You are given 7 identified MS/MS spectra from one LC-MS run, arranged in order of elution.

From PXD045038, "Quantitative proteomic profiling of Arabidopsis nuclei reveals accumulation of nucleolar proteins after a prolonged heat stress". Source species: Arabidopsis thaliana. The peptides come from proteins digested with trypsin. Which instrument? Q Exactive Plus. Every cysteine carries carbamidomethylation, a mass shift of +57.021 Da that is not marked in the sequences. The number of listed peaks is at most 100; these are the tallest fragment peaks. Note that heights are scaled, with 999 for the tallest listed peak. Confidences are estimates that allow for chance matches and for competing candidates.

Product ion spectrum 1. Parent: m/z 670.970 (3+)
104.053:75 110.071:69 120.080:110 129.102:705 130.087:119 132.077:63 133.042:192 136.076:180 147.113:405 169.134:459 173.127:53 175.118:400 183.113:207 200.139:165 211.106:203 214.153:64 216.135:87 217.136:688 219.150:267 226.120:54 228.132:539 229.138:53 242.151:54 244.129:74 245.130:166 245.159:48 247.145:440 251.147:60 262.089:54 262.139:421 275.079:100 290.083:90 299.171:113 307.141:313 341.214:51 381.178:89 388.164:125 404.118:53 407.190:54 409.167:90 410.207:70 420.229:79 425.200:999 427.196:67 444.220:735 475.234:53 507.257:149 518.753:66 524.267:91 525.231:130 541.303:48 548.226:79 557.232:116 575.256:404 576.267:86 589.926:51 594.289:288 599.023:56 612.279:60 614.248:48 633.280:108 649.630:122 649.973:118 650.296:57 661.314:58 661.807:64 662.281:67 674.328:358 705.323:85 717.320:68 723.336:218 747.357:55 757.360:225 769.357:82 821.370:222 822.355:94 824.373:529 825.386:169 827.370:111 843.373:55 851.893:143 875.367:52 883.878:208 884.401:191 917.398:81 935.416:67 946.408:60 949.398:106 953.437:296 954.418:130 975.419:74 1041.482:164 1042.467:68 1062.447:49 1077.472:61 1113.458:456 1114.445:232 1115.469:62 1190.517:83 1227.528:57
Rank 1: IMNDKDEESKM[Oxidation]VMPGDR (prob. 99%)
Modified residues: oxidation on M11
Explained intensity: 28%
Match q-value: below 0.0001
Measured neutral mass: 2009.888 Da
Fragment assignments:
| m/z | ion |
|---|---|
| 104.053 | M immonium |
| 175.118 | y(1)+ |
| 217.136 | a(2)+ |
| 245.130 | b(2)+ |
| 427.196 | y(4)-NH3+ |
| 444.220 | y(4)+ |
| 475.234 | y(8)++ |
| 518.753 | y(9)++ |
| 575.256 | y(5)+ |
| 674.328 | y(6)+ |
| 717.320 | b(6)+ |
| 757.360 | y(7)-CH4SO+ |
| 769.357 | y(13)++ |
| 821.370 | y(7)+ |
| 824.373 | b(14)-NH3++ |
| 875.367 | y(15)-NH3++ |
| 883.878 | y(15)++ |
| 949.398 | y(16)++ |
| 975.419 | b(8)+ |
| 1062.447 | b(9)+ |
| 1190.517 | b(10)+ |
Probable second peptide in the scan: LNCETESSLCK, 2+, precursor 670.80. Ions: y(1)+ 147.113, b(2)+ 228.132, y(2)+ 307.141, b(3)+ 388.164, y(3)+ 420.229, y(4)+ 507.257, y(5)+ 594.289, y(6)+ 723.336, y(9)+ 1113.458

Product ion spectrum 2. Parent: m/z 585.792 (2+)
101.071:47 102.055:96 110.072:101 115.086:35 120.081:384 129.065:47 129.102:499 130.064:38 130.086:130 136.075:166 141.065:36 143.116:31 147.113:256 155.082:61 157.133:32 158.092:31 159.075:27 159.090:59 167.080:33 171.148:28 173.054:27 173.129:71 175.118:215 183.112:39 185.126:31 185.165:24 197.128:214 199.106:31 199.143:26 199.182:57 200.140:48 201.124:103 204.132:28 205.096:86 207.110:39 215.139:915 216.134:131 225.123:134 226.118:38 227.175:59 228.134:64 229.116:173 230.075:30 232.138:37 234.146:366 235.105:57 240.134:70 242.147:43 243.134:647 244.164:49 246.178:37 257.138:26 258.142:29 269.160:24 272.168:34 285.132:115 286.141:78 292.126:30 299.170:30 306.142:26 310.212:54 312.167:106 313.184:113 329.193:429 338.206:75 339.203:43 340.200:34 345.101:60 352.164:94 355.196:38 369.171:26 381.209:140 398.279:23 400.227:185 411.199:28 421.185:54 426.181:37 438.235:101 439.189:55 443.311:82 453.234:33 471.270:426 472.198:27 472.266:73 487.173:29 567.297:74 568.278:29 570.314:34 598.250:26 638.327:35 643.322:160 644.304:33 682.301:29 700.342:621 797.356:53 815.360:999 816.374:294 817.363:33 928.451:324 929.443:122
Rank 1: ELIDGGDAAPGR (prob. 99%)
Modified residues: none
Explained intensity: 55%
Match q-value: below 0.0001
Measured neutral mass: 1169.569 Da
Fragment assignments:
| m/z | ion |
|---|---|
| 102.055 | a(1)+ |
| 155.082 | internal-PG |
| 158.092 | y(1)-NH3+ |
| 173.054 | internal-DG |
| 175.118 | y(1)+ |
| 199.182 | internal-LI-CO |
| 201.124 | internal-ID-CO |
| 215.139 | a(2)+ |
| 225.123 | b(2)-H2O+ |
| 226.118 | internal-APG |
| 227.175 | internal-LI |
| 229.116 | internal-ID |
| 230.075 | internal-DGG |
| 232.138 | y(2)+ |
| 240.134 | internal-AAP |
| 243.134 | b(2)+ |
| 285.132 | y(6)-NH3++ |
| 286.141 | internal-IDG |
| 312.167 | y(3)-NH3+ |
| 329.193 | y(3)+ |
| 338.206 | b(3)-H2O+ |
| 345.101 | internal-DGGD |
| 400.227 | y(4)+ |
| 453.234 | b(4)-H2O+ |
| 471.270 | y(5)+ |
| 568.278 | y(6)-H2O+ |
| 643.322 | y(7)+ |
| 682.301 | b(7)-H2O+ |
| 700.342 | y(8)+ |
| 797.356 | y(9)-H2O+ |
| 815.360 | y(9)+ |
| 928.451 | y(10)+ |

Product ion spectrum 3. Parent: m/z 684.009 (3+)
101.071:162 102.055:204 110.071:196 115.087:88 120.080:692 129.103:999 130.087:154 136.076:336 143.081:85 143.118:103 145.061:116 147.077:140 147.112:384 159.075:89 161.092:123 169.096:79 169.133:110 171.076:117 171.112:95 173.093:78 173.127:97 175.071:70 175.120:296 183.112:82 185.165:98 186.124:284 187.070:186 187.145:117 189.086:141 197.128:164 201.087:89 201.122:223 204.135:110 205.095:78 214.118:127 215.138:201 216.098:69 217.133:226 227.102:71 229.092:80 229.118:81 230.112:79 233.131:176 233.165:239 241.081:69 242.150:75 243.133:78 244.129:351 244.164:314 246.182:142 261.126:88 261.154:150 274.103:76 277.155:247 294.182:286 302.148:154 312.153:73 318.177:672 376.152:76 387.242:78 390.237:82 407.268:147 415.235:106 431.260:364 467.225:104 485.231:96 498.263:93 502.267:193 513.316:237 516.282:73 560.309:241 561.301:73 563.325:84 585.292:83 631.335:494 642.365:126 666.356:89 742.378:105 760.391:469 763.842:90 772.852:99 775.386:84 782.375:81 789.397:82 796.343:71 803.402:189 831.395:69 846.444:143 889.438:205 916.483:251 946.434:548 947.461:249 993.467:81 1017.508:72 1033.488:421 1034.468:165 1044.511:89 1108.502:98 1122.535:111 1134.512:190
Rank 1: GKTSQPFGLTSGEEAELGGGK (prob. 99%)
Modified residues: none
Explained intensity: 49%
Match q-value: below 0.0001
Measured neutral mass: 2049.005 Da
Fragment assignments:
| m/z | ion |
|---|---|
| 101.071 | Q immonium |
| 102.055 | E immonium |
| 120.080 | F immonium |
| 129.103 | y(1)-H2O+ |
| 130.087 | y(1)-NH3+ |
| 147.112 | y(1)+ |
| 169.096 | b(2)-NH3+ |
| 186.124 | b(2)+ |
| 204.135 | y(2)+ |
| 244.129 | y(3)-NH3+ |
| 261.154 | y(3)+ |
| 274.103 | internal-SGE |
| 302.148 | internal-PFG |
| 318.177 | y(4)+ |
| 415.235 | internal-PFGL |
| 431.260 | y(5)+ |
| 485.231 | b(5)-NH3+ |
| 502.267 | b(5)+ |
| 516.282 | internal-PFGLT |
| 560.309 | y(6)+ |
| 631.335 | y(7)+ |
| 742.378 | y(8)-H2O+ |
| 760.391 | y(8)+ |
| 803.402 | b(8)+ |
| 889.438 | y(9)+ |
| 916.483 | b(9)+ |
| 946.434 | y(10)+ |
| 1033.488 | y(11)+ |
| 1134.512 | y(12)+ |

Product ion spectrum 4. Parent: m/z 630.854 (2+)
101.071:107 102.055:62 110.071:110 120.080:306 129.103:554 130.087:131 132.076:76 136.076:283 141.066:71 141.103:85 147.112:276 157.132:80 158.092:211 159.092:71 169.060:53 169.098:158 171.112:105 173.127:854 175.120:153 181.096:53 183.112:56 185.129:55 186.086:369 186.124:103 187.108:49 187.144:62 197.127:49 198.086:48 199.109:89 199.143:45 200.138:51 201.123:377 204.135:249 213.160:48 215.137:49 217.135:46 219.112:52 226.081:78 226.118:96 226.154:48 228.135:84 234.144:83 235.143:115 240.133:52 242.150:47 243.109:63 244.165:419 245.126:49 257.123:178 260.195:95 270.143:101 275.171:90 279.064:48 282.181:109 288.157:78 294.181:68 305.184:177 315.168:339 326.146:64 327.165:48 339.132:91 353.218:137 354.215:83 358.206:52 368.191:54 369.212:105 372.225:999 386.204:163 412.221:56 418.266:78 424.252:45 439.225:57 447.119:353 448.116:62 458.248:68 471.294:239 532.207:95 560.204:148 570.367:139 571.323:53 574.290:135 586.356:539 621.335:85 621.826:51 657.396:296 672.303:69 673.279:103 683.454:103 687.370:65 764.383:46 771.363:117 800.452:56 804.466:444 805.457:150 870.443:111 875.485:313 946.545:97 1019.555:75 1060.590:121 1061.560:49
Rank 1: SINAAFAPAIASK (prob. 99%)
Modified residues: none
Explained intensity: 43%
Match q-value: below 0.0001
Measured neutral mass: 1259.693 Da
Fragment assignments:
| m/z | ion |
|---|---|
| 120.080 | F immonium |
| 129.103 | y(1)-H2O+ |
| 130.087 | y(1)-NH3+ |
| 147.112 | y(1)+ |
| 173.127 | a(2)+ |
| 183.112 | b(2)-H2O+ |
| 201.123 | b(2)+ |
| 234.144 | y(2)+ |
| 240.133 | internal-APA |
| 257.123 | internal-NAA |
| 282.181 | internal-PAI |
| 288.157 | y(3)-NH3+ |
| 305.184 | y(3)+ |
| 315.168 | b(3)+ |
| 353.218 | internal-APAI |
| 368.191 | b(4)-H2O+ |
| 386.204 | b(4)+ |
| 418.266 | y(4)+ |
| 439.225 | b(5)-H2O+ |
| 471.294 | y(5)-H2O+ |
| 586.356 | y(6)+ |
| 657.396 | y(7)+ |
| 804.466 | y(8)+ |
| 875.485 | y(9)+ |
| 946.545 | y(10)+ |
| 1060.590 | y(11)+ |

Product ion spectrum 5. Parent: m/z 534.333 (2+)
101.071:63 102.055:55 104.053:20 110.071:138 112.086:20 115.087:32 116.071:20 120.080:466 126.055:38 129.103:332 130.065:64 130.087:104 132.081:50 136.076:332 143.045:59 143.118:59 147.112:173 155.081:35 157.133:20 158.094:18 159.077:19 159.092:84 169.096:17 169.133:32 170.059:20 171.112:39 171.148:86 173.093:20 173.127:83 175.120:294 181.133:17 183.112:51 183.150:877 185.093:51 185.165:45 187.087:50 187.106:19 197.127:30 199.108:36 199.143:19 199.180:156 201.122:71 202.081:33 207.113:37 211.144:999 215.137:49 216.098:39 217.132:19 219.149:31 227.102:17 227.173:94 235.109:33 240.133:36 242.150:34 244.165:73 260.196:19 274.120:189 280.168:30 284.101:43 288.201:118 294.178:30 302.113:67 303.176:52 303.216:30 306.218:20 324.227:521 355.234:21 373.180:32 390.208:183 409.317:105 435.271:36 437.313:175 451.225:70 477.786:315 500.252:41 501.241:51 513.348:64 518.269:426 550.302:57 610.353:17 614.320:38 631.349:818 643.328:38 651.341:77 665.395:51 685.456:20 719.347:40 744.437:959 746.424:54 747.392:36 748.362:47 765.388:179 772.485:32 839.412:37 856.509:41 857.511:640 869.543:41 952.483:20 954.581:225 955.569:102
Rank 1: LPLLLQSQR (prob. 99%)
Modified residues: none
Explained intensity: 61%
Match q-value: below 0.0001
Measured neutral mass: 1066.651 Da
Fragment assignments:
| m/z | ion |
|---|---|
| 101.071 | Q immonium |
| 112.086 | R-NH3 immonium |
| 158.094 | y(1)-NH3+ |
| 175.120 | y(1)+ |
| 183.150 | a(2)+ |
| 199.180 | internal-LL-CO |
| 211.144 | b(2)+ |
| 216.098 | internal-QS |
| 227.173 | internal-LL |
| 242.150 | internal-LQ |
| 303.176 | y(2)+ |
| 306.218 | b(3)-H2O+ |
| 324.227 | b(3)+ |
| 355.234 | internal-LLQ |
| 373.180 | y(3)-NH3+ |
| 390.208 | y(3)+ |
| 409.317 | a(4)+ |
| 437.313 | b(4)+ |
| 477.786 | y(8)++ |
| 500.252 | y(4)-H2O+ |
| 501.241 | y(4)-NH3+ |
| 518.269 | y(4)+ |
| 614.320 | y(5)-NH3+ |
| 631.349 | y(5)+ |
| 744.437 | y(6)+ |
| 857.511 | y(7)+ |
| 954.581 | y(8)+ |

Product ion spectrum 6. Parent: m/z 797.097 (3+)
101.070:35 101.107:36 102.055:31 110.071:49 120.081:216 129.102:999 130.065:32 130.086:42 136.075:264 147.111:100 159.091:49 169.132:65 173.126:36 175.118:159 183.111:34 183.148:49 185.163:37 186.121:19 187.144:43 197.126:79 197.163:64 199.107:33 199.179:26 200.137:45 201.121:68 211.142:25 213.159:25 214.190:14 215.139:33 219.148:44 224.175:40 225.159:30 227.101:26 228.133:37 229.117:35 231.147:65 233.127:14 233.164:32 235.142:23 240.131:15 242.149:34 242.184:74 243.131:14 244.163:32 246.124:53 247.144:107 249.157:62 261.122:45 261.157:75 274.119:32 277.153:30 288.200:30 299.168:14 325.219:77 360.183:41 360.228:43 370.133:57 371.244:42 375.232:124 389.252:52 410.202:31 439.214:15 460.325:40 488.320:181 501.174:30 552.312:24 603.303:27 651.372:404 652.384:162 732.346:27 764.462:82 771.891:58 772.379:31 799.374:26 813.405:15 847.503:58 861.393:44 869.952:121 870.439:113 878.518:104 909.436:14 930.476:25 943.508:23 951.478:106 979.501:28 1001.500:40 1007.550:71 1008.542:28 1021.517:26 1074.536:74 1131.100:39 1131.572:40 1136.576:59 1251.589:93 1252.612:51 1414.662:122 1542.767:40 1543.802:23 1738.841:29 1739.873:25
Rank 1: KLFVYPVKYDEENIYISIR (prob. 99%)
Modified residues: none
Explained intensity: 45%
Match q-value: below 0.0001
Measured neutral mass: 2388.269 Da
Fragment assignments:
| m/z | ion |
|---|---|
| 101.107 | a(1)+ |
| 102.055 | E immonium |
| 120.081 | F immonium |
| 136.075 | Y immonium |
| 175.118 | y(1)+ |
| 186.121 | b(3)-H2O++ |
| 214.190 | a(2)+ |
| 224.175 | b(2)-H2O+ |
| 225.159 | b(2)-NH3+ |
| 242.184 | b(2)+ |
| 288.200 | y(2)+ |
| 325.219 | internal-PVK |
| 360.228 | internal-LFV |
| 371.244 | b(3)-H2O+ |
| 375.232 | y(3)+ |
| 389.252 | b(3)+ |
| 410.202 | internal-FVY |
| 460.325 | a(4)+ |
| 488.320 | b(4)+ |
| 651.372 | y(5)+ |
| 732.346 | internal-PVKYDE |
| 764.462 | y(6)+ |
| 771.891 | y(12)++ |
| 813.405 | b(13)++ |
| 847.503 | b(7)+ |
| 869.952 | b(14)++ |
| 878.518 | y(7)+ |
| 951.478 | b(15)++ |
| 1007.550 | y(8)+ |
| 1074.536 | y(17)++ |
| 1131.100 | y(18)++ |
| 1136.576 | y(9)+ |
| 1251.589 | y(10)+ |
| 1414.662 | y(11)+ |
| 1542.767 | y(12)+ |

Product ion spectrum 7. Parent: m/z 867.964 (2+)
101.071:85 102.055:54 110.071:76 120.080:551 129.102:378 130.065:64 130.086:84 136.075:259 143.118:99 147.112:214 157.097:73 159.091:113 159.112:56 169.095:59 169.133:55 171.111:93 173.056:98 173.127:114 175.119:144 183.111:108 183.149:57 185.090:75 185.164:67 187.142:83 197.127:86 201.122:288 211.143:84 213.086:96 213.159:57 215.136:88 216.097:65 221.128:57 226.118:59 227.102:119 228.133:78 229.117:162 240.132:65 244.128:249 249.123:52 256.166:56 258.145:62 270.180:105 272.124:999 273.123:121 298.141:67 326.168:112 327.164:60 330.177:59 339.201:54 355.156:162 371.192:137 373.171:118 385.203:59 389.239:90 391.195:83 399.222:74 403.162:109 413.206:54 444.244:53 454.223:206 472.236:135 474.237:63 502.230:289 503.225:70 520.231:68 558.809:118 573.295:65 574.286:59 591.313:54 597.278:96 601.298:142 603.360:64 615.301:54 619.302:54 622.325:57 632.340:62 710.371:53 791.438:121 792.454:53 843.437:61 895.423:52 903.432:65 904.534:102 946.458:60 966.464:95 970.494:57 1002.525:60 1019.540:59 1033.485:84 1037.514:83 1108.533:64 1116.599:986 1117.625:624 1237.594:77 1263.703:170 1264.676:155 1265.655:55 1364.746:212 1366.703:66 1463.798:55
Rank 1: DGVVTFPDISTTILEK (prob. 99%)
Modified residues: none
Explained intensity: 46%
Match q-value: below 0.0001
Source protein: Elongin-C (MNC17.5, Q9FIG0)
Species: Arabidopsis thaliana
Measured neutral mass: 1733.913 Da
Fragment assignments:
| m/z | ion |
|---|---|
| 102.055 | E immonium |
| 120.080 | F immonium |
| 129.102 | y(1)-H2O+ |
| 130.086 | y(1)-NH3+ |
| 147.112 | y(1)+ |
| 173.056 | b(2)+ |
| 244.128 | a(3)+ |
| 256.166 | internal-GVV |
| 258.145 | y(2)-H2O+ |
| 272.124 | b(3)+ |
| 326.168 | internal-PDI |
| 371.192 | b(4)+ |
| 389.239 | y(3)+ |
| 444.244 | a(5)+ |
| 454.223 | b(5)-H2O+ |
| 472.236 | b(5)+ |
| 558.809 | y(10)++ |
| 591.313 | a(6)+ |
| 601.298 | b(6)-H2O+ |
| 603.360 | y(5)+ |
| 615.301 | internal-PDISTT |
| 619.302 | b(6)+ |
| 632.340 | y(11)++ |
| 791.438 | y(7)+ |
| 904.534 | y(8)+ |
| 1002.525 | y(9)-NH3+ |
| 1116.599 | y(10)+ |
| 1263.703 | y(11)+ |
| 1364.746 | y(12)+ |
| 1463.798 | y(13)+ |